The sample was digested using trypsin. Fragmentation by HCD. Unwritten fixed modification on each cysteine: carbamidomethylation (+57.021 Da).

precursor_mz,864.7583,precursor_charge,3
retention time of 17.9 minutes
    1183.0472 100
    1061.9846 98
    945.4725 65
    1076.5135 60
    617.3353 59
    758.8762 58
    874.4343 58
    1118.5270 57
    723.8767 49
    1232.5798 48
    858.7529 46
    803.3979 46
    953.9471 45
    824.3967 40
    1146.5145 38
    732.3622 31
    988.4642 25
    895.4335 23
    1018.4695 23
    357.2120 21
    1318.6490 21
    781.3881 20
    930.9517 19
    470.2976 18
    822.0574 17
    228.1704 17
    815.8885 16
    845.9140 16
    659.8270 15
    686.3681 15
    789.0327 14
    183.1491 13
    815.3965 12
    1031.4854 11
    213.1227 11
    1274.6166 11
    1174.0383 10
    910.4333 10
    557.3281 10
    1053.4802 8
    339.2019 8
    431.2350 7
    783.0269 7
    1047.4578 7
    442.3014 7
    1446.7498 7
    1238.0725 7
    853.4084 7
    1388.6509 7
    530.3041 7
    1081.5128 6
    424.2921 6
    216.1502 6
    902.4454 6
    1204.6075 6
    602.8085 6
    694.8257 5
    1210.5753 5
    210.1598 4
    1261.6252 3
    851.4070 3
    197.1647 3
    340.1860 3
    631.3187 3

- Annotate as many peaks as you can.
  210.1598 is b2-H2O | 228.1704 is b2 | 339.2019 is b3-H2O | 340.1860 is b3-NH3 | 357.2120 is b3 | 431.2350 is y3 | 442.3014 is a4 | 470.2976 is b4 | 530.3041 is y4 | 557.3281 is b5 | 602.8085 is y11^2+ | 617.3353 is y5 | 631.3187 is y12^2+ | 659.8270 is y13^2+ | 686.3681 is b6 | 694.8257 is b13^2+ | 723.8767 is y14^2+ | 732.3622 is y6 | 758.8762 is b14^2+ | 781.3881 is y15^2+ | 789.0327 is y22^3+ | 803.3979 is y7 | 815.3965 is b15-H2O^2+ | 815.8885 is b15-NH3^2+ | 822.0574 is y23^3+ | 824.3967 is b15^2+ | 845.9140 is y16^2+ | 851.4070 is b16-NH3^2+ | 858.7529 is precursor-H2O^3+ | 874.4343 is y8 | 895.4335 is b17^2+ | 902.4454 is b8 | 910.4333 is y17^2+ | 930.9517 is b18^2+ | 945.4725 is y9 | 953.9471 is y18^2+ | 988.4642 is b19^2+ | 1018.4695 is y19^2+ | 1031.4854 is b9 | 1053.4802 is y20-NH3^2+ | 1061.9846 is y20^2+ | 1076.5135 is y10 | 1081.5128 is b21^2+ | 1118.5270 is y21^2+ | 1146.5145 is b10 | 1174.0383 is y22-H2O^2+ | 1183.0472 is y22^2+ | 1204.6075 is y11 | 1232.5798 is y23^2+ | 1261.6252 is y12 | 1274.6166 is b11 | 1318.6490 is y13 | 1388.6509 is b13 | 1446.7498 is y14

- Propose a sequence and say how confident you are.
  KVELSESEEDKGGKMAAADSVQQR
Certainty: near certain, 99%